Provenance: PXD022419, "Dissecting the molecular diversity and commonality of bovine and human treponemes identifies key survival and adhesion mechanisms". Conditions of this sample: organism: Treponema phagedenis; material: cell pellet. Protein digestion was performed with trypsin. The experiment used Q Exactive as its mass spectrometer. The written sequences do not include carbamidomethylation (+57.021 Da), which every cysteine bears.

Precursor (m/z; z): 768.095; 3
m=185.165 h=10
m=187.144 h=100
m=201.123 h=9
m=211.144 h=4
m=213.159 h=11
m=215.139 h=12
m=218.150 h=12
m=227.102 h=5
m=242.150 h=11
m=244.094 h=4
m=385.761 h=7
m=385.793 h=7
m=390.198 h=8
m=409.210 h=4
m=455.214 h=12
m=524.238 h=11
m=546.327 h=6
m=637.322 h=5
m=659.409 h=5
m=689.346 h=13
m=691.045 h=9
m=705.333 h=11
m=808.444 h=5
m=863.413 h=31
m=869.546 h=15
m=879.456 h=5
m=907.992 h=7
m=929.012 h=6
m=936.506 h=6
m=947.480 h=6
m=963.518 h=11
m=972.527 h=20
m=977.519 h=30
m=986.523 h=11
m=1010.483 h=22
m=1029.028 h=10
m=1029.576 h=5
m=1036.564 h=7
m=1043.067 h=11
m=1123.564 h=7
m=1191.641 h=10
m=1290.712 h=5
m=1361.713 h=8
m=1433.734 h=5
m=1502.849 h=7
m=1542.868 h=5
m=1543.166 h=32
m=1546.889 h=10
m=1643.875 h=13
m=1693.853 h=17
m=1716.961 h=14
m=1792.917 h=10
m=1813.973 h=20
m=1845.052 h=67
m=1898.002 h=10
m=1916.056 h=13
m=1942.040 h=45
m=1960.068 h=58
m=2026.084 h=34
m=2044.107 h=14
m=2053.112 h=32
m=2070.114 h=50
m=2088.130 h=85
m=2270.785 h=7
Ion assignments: nothing assigned
Sequences that fit: unidentified